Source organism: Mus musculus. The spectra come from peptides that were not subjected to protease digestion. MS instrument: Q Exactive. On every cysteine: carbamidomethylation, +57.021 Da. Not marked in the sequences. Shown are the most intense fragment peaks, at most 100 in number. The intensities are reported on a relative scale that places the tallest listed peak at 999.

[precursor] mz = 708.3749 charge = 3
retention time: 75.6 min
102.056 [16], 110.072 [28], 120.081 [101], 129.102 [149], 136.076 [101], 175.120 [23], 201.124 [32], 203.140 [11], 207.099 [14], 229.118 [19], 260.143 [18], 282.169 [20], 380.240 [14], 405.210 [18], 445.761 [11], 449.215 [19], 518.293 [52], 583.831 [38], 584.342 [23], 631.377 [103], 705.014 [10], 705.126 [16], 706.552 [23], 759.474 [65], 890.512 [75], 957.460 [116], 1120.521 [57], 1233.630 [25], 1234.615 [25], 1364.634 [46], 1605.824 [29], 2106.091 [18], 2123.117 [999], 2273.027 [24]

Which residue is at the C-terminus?
R = arginine.

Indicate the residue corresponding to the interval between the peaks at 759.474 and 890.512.
For a gap of 131.038, the match is methionine (M), with residue mass 131.040.

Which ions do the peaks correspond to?
E immonium = 102.056; Y immonium = 136.076; y(1) = 175.120; a(2) = 201.124; b(2) = 229.118; y(6)(2+) = 380.240; y(3) = 405.210; y(7)(2+) = 445.761; y(4) = 518.293; y(9)(2+) = 583.831; y(5) = 631.377; y(6) = 759.474; y(7) = 890.512; b(9) = 957.460; b(10) = 1120.521; b(11) = 1233.630; b(12) = 1364.634; b(14) = 1605.824; prec = 2123.117

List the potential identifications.
DLAGRDLTDYLMKILTER (very high)

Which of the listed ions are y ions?
y1, y3, y4, y5, y6, y7 and y9.

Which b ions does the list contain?
b2, b9, b10, b11, b12 and b14.